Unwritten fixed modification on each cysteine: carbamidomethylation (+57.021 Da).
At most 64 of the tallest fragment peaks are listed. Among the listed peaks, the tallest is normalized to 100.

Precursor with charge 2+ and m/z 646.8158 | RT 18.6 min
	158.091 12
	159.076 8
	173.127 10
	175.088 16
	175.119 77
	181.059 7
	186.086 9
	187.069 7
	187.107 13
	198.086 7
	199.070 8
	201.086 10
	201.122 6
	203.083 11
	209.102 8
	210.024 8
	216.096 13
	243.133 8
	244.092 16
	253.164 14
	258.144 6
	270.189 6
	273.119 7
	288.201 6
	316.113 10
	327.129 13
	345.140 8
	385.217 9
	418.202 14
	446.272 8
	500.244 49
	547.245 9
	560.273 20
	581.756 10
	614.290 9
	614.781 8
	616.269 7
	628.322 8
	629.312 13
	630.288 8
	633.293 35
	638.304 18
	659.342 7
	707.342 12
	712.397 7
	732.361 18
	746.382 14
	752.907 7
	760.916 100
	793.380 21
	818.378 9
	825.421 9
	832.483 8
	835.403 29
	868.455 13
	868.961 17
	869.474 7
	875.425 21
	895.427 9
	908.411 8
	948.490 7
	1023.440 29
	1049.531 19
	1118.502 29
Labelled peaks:
158.091	y1-NH3
175.119	y1
253.164	b2-NH3
270.189	b2
273.119	y2-NH3
385.217	b3
418.202	y3
500.244	b4
547.245	y4
581.756	y9-NH3(2+)
629.312	b5-H2O
630.288	b5-NH3
638.304	prec-NH3(2+)
746.382	b6
793.380	y6
875.425	b7
908.411	y7
1023.440	y8
1118.502	b9
First choice: LRDDFVEQDR, probability 99%
Modifications: none | Formula: C54H85N17O20 | Precursor error: +1.1 ppm | Matched intensity: 39% | Stretches of unproven order: L1-R2, F5-V6, Q8-D9

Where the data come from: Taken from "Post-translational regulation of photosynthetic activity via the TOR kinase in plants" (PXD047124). The sample originates from Nicotiana benthamiana. Recorded for this sample: material: leaf; treatment: biotin labelling; time: 2 h; extract: streptavidin enrichment of biotinylated proteins. Proteins were digested with trypsin. Spectra from Q Exactive, fragmentation method HCD.